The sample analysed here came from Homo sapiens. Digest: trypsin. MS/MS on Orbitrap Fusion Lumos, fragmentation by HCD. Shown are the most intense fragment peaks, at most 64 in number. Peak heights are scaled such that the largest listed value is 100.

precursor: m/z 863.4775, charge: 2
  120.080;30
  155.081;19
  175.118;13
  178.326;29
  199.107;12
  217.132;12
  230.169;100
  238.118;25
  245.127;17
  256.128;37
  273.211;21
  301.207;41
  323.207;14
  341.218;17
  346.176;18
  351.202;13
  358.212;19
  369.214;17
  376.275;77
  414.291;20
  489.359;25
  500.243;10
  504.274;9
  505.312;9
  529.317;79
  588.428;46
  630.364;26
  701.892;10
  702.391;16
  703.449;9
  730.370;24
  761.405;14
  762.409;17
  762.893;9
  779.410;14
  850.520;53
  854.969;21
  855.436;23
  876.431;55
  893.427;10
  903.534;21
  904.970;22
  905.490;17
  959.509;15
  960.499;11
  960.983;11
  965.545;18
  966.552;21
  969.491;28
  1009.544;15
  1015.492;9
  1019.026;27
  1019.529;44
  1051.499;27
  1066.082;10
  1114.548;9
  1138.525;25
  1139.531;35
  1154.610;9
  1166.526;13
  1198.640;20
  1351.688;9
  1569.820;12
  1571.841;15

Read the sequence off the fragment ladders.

The precursor, m/z 863.4775 with charge state 2+, has neutral mass 1724.940 Da.

y-ion series, C-terminus onward, starting at 19.018 (water plus a proton):
y1 376.275: +357.257 = K(+229.16)
y2 489.359: +113.084 = L/I
y3 588.428: +99.069 = V
y4 703.449: +115.021 = D
y5 850.520: +147.071 = F
y6 965.545: +115.025 = maybe D
From the last y ion to the intact peptide (MH+): 760.40 = an open gap

Series: b; read from: N-terminus; start: a proton (1.007):
b1 301.207: +300.200 = A with the terminal +229.16
b2 414.291: +113.084 = L/I
b3 529.317: +115.026 = D
b4 630.364: +101.047 = T
b5 761.405: +131.041 = M
b6 876.431: +115.026 = maybe D
b8 1138.525: +262.094 = tentatively D + F, or M + M, order unknown
End of the b ladder to MH+ - H2O: 569.41 = an open gap

Together the steps give [TMT6plex]-ALDTM<gap 115.026>FDVLK[TMT6plex], with each open stretch written as its mass. Leu and Ile weigh the same, so both are written L.

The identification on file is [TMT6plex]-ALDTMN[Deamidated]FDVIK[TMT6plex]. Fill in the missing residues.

115.026: N[Deamidated], 115.027 by calculation
Its calculated mass is 1724.942 Da, and the precursor gives 1724.940.

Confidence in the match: firm
Explained peaks: 376.275 y1+ | 489.359 y2+ | 588.428 y3+ | 703.449 y4+ | 850.520 y5+ | 965.545 y6+ | 301.207 b1+ | 414.291 b2+ | 529.317 b3+ | 630.364 b4+ | 761.405 b5+ | 876.431 b6+ | 1138.525 b8+ | 273.211 a1+ | 854.969 precursor-NH3++ | 120.080 imm. F | 230.169 cleaved tag | 966.552 y6+ iso1 | 1139.531 b8+ iso1